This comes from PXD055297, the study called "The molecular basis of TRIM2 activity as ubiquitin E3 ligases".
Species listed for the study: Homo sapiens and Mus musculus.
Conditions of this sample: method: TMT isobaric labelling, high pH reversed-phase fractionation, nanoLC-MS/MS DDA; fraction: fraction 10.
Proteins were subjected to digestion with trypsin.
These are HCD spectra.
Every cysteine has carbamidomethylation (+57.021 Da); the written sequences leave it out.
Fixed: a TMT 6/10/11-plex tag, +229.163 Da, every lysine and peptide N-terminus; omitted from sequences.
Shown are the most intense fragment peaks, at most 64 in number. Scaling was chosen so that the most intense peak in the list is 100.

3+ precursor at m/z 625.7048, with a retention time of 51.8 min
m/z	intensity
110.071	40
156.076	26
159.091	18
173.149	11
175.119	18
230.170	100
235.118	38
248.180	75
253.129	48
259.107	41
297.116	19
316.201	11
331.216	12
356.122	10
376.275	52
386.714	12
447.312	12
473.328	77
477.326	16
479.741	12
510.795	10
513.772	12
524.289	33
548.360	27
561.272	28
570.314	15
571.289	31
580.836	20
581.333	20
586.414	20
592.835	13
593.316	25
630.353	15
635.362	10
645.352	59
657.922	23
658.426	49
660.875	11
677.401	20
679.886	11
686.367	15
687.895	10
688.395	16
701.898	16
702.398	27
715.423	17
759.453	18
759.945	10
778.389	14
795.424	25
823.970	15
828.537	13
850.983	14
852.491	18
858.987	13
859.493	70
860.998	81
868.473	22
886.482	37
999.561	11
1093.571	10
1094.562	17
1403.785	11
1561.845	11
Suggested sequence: ESDKEIELPK (99%)
Modified residues: only the fixed ones; Chemical formula: C75[13C]12H146N15[15N]3O26; Calculated monoisotopic mass: 1874.0969 Da; Precursor error: -2.3 ppm; Backbone bonds with an ion: 6 of 9; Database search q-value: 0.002; Taxon: Mus musculus; Measured neutral mass: 1874.093 Da
Fragment matches:
* 230.170 = tag ion
* 331.216 = a1
* 376.275 = y1
* 473.328 = y2
* 524.289 = b5(2+)
* 561.272 = b3
* 580.836 = b6(2+)
* 581.333 = b6(2+)+i
* 586.414 = y3
* 645.352 = b7(2+)
* 657.922 = y7(2+)
* 701.898 = b8(2+)
* 702.398 = b8(2+)+i
* 715.423 = int. DKEI
* 828.537 = y5